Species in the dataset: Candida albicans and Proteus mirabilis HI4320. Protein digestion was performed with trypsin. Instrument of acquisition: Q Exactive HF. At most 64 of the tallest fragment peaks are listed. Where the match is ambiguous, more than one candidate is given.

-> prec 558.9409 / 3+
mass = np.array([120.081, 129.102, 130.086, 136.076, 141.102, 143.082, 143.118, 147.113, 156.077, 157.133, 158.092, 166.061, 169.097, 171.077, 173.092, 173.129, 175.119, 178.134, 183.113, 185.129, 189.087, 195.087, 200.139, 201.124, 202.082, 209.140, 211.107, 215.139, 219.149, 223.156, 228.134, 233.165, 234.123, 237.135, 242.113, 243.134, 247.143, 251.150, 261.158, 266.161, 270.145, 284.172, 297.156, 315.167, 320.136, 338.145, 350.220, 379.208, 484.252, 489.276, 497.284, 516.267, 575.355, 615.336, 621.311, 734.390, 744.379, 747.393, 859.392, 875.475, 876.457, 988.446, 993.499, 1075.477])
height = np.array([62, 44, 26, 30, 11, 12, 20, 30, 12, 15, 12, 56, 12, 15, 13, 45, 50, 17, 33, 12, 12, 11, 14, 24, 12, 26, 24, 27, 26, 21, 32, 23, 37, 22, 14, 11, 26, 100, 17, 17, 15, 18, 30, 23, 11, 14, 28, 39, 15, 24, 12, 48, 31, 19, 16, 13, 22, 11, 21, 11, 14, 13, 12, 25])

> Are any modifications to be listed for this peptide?
None to report.

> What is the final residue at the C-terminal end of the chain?
Arginine (R)

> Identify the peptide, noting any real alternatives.
LNSIATSEDEVHGFR
Est. probability: 99%
Other candidates: -

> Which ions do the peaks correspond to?
120.08 F immonium; 158.09 y1-17; 175.12 y1; 200.14 a2; 211.11 b2-17; 228.13 b2; 297.16 b3-18; 315.17 b3; 379.21 y3; 516.27 y4; 615.34 y5; 744.38 y6; 988.45 y8; 1075.48 y9

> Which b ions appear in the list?
b2 and b3.

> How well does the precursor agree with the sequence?
Using the theoretical m/z of 558.9409, one obtains an error of 0.0 ppm.